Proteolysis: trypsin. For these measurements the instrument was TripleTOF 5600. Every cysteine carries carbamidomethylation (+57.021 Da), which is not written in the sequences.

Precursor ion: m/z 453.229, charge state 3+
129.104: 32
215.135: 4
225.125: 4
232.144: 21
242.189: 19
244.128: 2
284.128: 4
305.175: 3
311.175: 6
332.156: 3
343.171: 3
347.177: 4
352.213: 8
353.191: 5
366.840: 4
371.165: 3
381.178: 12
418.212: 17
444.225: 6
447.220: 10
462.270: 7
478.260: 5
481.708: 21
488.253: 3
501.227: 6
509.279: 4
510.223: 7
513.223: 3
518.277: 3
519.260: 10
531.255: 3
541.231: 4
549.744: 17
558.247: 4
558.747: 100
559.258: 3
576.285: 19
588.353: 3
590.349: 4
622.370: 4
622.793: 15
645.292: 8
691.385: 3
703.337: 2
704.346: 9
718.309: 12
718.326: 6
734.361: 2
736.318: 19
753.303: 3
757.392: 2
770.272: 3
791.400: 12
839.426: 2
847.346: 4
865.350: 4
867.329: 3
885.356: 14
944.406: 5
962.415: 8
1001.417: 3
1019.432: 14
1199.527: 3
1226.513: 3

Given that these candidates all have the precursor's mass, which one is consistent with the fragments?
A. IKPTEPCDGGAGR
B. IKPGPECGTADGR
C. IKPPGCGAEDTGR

Option B. The matched b and y ions number 6 for A, 13 for B and 7 for C.

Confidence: confident
Labelled peaks: y2 (232.14) | b2 (242.19) | int(GPE) (284.13) | y3 (347.18) | y4 (418.21) | precursor-H2O³⁺ (447.22) | y9²⁺ (481.71) | y10²⁺ (510.22) | y5 (519.26) | y11-H2O²⁺ (549.74) | y11²⁺ (558.75) | y6-NH3 (559.26) | y6 (576.29) | b6 (622.37) | y12²⁺ (622.79) | y7-H2O (718.31) | y7 (736.32) | b8 (839.43) | y8-H2O (847.35) | y8 (865.35) | y9-H2O (944.41) | y9 (962.42) | y10-H2O (1001.42) | y10 (1019.43)